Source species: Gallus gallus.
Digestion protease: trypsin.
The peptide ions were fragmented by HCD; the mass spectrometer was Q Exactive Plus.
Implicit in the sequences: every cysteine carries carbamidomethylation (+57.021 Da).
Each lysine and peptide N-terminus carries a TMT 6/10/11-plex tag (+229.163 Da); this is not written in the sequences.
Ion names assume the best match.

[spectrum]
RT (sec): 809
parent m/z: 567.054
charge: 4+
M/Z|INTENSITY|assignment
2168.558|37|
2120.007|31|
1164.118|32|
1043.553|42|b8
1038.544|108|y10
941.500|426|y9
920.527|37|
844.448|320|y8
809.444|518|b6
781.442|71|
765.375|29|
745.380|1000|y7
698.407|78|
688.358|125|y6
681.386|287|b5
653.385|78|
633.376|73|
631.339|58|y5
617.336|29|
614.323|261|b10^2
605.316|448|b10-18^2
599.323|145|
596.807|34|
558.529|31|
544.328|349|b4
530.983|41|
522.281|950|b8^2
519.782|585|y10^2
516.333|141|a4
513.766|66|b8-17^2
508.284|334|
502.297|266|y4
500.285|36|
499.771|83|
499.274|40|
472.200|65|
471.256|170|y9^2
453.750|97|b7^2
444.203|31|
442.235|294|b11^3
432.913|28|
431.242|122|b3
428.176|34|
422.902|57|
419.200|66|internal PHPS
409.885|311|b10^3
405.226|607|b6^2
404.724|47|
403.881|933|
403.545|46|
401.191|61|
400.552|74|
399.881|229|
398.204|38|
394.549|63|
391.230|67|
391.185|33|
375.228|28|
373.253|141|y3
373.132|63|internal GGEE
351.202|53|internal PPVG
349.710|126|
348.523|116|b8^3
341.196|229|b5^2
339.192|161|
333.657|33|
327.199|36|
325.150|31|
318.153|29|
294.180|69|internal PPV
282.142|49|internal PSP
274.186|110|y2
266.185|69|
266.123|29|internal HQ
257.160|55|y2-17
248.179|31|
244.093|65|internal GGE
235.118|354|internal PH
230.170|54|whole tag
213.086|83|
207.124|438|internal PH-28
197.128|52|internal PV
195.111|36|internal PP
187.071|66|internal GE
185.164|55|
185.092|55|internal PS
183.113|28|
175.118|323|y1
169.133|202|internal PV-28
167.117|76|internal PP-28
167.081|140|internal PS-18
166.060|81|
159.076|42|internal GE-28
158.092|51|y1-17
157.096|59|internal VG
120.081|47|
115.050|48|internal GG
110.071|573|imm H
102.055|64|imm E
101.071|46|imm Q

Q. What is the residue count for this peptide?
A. Peptide length = 20 residues.

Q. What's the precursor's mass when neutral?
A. Using (m/z − 1.00728) × 4, the mass is 2264.187 Da.

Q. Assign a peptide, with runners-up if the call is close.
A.
- GSGLHQPHPSPPVGGEEVVR (confidence 0.99)

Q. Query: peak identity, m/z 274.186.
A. The m/z 274.186 peak is y2, meaning the last 2 residues (VR), charge 1+.

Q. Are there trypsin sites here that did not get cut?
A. Count: 0.